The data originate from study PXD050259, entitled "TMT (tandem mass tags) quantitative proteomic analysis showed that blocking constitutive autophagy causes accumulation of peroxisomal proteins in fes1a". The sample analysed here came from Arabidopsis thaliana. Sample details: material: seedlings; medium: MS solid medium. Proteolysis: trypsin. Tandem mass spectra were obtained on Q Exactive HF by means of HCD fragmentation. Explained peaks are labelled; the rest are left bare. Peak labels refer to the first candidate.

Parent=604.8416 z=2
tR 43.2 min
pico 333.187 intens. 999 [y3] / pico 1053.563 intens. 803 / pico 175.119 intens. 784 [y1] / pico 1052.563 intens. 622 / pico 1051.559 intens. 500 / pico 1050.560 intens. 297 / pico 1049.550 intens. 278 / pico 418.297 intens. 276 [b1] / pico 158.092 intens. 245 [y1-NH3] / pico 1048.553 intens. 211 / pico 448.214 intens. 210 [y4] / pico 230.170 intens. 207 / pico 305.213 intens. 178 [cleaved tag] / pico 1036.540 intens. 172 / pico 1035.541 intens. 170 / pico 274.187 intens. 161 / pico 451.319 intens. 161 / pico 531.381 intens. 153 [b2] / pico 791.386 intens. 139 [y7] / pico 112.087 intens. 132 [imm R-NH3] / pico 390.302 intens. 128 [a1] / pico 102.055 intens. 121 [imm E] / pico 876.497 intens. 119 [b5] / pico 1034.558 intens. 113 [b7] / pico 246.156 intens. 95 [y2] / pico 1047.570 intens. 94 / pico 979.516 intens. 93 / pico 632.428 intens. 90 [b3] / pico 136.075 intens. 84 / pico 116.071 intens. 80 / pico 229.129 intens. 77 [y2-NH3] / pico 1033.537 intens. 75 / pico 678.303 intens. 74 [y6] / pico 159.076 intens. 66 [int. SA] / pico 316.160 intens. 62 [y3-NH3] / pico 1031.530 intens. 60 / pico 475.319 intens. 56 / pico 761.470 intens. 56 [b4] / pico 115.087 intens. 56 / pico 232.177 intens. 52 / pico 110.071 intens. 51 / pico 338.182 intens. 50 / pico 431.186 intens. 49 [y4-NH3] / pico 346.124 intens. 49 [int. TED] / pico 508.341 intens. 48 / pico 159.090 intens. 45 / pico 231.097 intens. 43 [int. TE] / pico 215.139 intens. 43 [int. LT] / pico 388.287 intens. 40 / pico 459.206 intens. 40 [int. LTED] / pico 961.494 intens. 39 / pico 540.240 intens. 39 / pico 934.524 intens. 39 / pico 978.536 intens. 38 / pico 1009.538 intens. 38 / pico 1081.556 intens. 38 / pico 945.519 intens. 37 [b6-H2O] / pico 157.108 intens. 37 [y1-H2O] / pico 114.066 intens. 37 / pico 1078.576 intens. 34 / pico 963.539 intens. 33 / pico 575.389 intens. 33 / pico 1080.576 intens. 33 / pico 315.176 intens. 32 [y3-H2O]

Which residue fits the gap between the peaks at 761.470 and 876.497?
The interval measures 115.027 and matches aspartate (D), residue mass 115.027.

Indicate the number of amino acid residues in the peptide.
8 residues.

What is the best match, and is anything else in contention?
[TMTpro]-ILTEDSAR
Estimated confidence: 99%

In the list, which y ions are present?
y1, y2, y3, y4, y6 and y7.

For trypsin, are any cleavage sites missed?
No site was missed.

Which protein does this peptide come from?
Phototropin-2 (PHOT2, P93025), residues 673 to 680 (not unique: other genes encoding it, 1).

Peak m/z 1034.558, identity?
The ion b7 gives the peak at m/z 1034.558; it corresponds to the first 7 residues (ILTEDSA), charge 1+.